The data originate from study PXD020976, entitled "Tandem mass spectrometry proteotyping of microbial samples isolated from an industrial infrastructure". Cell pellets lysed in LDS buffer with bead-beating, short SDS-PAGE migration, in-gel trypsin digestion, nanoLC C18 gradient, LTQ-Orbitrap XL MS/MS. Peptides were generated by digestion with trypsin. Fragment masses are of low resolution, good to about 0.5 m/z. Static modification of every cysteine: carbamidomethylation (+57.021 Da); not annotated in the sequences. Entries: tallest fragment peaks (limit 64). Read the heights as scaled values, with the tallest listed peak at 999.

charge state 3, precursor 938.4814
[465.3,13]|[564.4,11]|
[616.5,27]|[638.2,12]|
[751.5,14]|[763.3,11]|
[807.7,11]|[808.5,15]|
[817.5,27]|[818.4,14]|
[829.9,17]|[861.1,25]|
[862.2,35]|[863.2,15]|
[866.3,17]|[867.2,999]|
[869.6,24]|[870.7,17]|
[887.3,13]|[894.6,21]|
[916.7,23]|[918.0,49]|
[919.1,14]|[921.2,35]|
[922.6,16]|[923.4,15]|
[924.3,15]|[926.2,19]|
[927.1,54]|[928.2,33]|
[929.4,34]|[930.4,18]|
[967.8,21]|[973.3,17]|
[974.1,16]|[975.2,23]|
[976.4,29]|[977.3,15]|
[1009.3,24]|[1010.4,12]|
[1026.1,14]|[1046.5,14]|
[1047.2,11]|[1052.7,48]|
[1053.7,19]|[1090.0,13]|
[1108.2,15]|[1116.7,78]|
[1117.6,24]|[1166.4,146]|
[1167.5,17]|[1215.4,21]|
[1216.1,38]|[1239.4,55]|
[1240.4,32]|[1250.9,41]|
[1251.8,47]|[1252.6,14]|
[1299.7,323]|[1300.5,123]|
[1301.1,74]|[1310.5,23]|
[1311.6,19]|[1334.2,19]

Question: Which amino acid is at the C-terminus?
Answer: K, that is, lysine.

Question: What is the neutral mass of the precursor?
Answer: 2812.422 Da, from (m/z − 1.00728) × 3.

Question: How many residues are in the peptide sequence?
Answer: It has 27 residues.

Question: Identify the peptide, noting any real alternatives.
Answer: NTPAVVQSATADQLADRNVVTTEDAVK
Certainty: 99%

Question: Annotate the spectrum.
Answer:
* 616.5 = y11^2+
* 867.2 = y25^3+
* 918.0 = b18-18^2+
* 927.1 = b18^2+
* 1009.3 = y19^2+
* 1052.7 = y20^2+
* 1116.7 = y21^2+
* 1166.4 = y22^2+
* 1299.7 = y25^2+

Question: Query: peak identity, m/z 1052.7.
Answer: You are looking at y20^2+ at m/z 1052.7, which corresponds to the last 20 residues (SATADQLADRNVVTTEDAVK), charge 2+.

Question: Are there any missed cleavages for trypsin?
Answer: The chain stayed uncut after R17, which makes 1.

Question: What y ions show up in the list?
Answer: y11, y19, y20, y21, y22 and y25.